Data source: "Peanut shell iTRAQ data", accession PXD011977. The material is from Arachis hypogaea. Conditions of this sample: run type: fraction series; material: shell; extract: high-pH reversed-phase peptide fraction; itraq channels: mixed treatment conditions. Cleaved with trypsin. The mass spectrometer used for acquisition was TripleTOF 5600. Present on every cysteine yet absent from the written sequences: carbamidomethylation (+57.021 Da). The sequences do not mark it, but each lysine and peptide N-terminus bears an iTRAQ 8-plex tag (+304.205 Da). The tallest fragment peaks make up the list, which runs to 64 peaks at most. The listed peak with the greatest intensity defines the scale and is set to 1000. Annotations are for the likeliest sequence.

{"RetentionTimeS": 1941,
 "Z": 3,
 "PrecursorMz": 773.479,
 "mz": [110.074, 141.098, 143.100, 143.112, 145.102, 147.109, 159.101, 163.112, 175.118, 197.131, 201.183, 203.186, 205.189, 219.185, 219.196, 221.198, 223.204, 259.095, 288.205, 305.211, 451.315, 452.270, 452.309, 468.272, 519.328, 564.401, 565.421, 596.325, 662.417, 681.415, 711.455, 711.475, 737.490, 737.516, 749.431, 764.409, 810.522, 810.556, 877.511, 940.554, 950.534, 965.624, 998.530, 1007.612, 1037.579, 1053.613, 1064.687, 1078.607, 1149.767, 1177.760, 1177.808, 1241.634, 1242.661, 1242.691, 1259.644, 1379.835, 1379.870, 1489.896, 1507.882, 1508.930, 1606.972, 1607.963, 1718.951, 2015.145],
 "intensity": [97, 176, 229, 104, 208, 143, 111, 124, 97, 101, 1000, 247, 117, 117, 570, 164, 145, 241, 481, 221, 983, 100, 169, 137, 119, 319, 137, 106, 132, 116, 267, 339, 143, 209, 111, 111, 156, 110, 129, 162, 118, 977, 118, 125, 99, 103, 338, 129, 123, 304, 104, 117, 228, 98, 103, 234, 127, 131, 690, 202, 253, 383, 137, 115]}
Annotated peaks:
451.315,y1+
564.401,y2+
711.475,y3+
810.522,y4+
1053.613,y6+
737.516,b1+
965.624,b3+
1064.687,b4+
1177.760,b5+
1507.882,b8+
1606.972,b9+
877.511,b10++
681.415,b7-NH3++
1489.896,b8-H2O+
305.211,whole tag
1607.963,b9+ isotope
Ranked matches:
- KLDVLSNEVFIK as its M+1 isotope (prob. 85%)
Calculated monoisotopic mass: 2316.4185 Da | Matched intensity: 40% | Organism: Arachis hypogaea